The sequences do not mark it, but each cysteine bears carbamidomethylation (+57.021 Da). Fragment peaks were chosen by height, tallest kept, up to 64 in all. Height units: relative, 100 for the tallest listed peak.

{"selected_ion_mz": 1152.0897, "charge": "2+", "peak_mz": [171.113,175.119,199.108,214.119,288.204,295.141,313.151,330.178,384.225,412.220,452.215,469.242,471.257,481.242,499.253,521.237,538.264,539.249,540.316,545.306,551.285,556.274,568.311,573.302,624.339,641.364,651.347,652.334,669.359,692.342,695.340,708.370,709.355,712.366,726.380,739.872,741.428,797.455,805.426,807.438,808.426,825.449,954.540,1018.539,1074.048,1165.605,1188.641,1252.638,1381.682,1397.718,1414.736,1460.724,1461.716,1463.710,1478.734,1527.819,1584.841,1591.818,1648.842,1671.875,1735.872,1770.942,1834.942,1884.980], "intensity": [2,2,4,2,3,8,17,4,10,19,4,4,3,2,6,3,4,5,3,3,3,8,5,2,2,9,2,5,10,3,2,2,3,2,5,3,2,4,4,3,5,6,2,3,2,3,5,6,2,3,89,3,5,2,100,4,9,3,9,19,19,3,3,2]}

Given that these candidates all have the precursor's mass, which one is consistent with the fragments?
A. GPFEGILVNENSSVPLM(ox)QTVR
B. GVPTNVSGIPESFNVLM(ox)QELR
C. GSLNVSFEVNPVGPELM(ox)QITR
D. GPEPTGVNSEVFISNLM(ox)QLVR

Answer: B
Looking at matched b and y ions, we get 2 for A, 20 for B, 3 for C and 3 for D.

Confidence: confident
Ions assigned: 171.11 (GI internal); 175.12 (y1); 199.11 (PT internal); 214.12 (NV internal); 288.20 (y2); 295.14 (PTN-H2O internal); 313.15 (PTN internal); 412.22 (VPTN internal); 452.22 (b5-NH3); 469.24 (b5); 499.25 (PTNVS internal); 540.32 (a6); 545.31 (y4); 551.29 (b6-NH3); 556.27 (PTNVSG internal); 568.31 (b6); 692.34 (y5); 695.34 (b8-NH3); 712.37 (b8); 739.87 (y12^2); 741.43 (y6-CH4SO); 797.46 (a9); 805.43 (y6); 807.44 (b9-H2O); 808.43 (b9-NH3); 825.45 (b9); 954.54 (y8-CH4SO); 1018.54 (y8); 1074.05 (y19^2); 1165.61 (y9); 1188.64 (y10-CH4SO); 1252.64 (y10); 1381.68 (y11); 1414.74 (y12-CH4SO); 1460.72 (y12-H2O); 1461.72 (y12-NH3); 1478.73 (y12); 1527.82 (y13-CH4SO); 1584.84 (y14-CH4SO); 1591.82 (y13); 1648.84 (y14); 1671.88 (y15-CH4SO); 1735.87 (y15); 1770.94 (y16-CH4SO); 1834.94 (y16); 1884.98 (y17-CH4SO)